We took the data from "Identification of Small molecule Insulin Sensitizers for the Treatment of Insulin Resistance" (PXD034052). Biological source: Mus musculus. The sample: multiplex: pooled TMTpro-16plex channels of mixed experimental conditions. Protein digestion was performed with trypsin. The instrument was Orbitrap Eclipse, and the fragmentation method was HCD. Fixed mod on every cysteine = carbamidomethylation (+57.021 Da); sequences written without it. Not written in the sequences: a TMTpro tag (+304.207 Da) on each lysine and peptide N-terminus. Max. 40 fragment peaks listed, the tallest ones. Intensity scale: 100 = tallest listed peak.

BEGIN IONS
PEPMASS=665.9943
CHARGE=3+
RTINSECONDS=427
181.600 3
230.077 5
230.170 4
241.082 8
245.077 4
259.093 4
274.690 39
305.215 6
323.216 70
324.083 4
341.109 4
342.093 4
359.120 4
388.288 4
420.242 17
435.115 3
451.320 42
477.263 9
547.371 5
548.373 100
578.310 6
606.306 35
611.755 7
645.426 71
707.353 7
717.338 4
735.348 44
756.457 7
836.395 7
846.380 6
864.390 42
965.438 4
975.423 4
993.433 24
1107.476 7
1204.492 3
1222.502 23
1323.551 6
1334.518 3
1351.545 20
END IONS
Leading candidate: DGEEEENDEPPK
Assignment confidence: confident
Modifications: only the fixed ones
Theoretical neutral mass: 1994.9566 Da
Precursor mass error: +2.2 ppm
Matched intensity: 95%
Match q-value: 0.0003
From protein: Nuclear pore complex protein Nup50 (Nup50, Q9JIH2)
Position in protein: 333-344
Neutral mass: 1994.961 Da
Ions assigned: y2 548.373; y3 645.426; y3²⁺ 323.216; b4 735.348; y1 451.320; b5 864.390; y2²⁺ 274.690; b3 606.306; b6 993.433; b8 1222.502; b9 1351.545; b1 420.242; b2 477.263; int(EE-H2O) 241.082; a5 836.395; b7 1107.476; y4-H2O 756.457; a4 707.353; b5-H2O 846.380; a9 1323.551; a3 578.310; tag ion 305.215; int(ND) 230.077; int(EE) 259.093; a6 965.438; b6-H2O 975.423; int(END-H2O) 341.109; int(DE) 245.077; int(END) 359.120; b4-H2O 717.338; b8-H2O 1204.492; b9-NH3 1334.518